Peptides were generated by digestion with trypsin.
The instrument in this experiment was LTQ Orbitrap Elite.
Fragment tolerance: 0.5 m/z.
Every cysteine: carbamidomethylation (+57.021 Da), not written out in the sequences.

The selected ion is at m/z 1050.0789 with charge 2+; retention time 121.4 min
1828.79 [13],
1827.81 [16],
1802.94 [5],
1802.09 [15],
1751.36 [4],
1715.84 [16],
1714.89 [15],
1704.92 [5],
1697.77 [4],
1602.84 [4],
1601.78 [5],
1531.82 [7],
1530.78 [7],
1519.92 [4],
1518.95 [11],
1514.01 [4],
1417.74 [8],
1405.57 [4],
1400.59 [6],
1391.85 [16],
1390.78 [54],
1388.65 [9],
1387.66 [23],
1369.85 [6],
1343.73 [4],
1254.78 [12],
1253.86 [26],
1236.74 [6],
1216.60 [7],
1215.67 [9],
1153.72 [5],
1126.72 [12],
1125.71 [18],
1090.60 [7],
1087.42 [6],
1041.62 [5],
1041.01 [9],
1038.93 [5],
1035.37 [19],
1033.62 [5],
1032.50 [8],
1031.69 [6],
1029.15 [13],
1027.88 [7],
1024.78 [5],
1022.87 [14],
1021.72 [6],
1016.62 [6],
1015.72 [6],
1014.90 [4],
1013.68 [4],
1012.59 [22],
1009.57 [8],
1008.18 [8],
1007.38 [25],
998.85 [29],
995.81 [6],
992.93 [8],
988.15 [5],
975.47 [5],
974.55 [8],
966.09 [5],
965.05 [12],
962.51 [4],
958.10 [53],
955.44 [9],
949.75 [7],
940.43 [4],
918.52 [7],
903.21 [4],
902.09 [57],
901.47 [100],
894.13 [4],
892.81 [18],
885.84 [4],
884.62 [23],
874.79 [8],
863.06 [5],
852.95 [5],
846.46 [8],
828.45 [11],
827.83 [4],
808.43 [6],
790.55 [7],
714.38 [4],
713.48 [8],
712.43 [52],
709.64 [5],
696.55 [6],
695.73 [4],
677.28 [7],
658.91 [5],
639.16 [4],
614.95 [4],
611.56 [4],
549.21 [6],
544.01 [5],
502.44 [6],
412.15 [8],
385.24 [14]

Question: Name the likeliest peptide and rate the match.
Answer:
1. SPLPWQHQLQGDTLIIPR, probability 0.99

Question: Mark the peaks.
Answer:
385.24	y3
611.56	y5
712.43	y6
884.62	y8
1012.59	y9
1125.71	y10
1253.86	y11
1390.78	y12
1518.95	y13
1704.92	y14
852.95	y14 2+
1802.09	y15
901.47	y15 2+
958.10	y16 2+
846.46	b7
974.55	b8
1215.67	b10
1387.66	b12
1601.78	b14
1714.89	b15
1236.74	y11-NH3
828.45	b7-H2O
1041.01	precursor-H2O 2+
713.48	y6 iso1
975.47	b8 iso1
1013.68	y9 iso1
1126.72	y10 iso1
1216.60	b10 iso1
1254.78	y11 iso1
1388.65	b12 iso1
1391.85	y12 iso1
1519.92	y13 iso1
1602.84	b14 iso1
1715.84	b15 iso1
1802.94	y15 iso1

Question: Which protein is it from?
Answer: Basement membrane-specific heparan sulfate proteoglycan core protein (HSPG2, A0A8C0RAX9), residues 3201 to 3218; the same sequence is also encoded elsewhere (other genes: 1).

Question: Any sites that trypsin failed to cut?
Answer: No, none.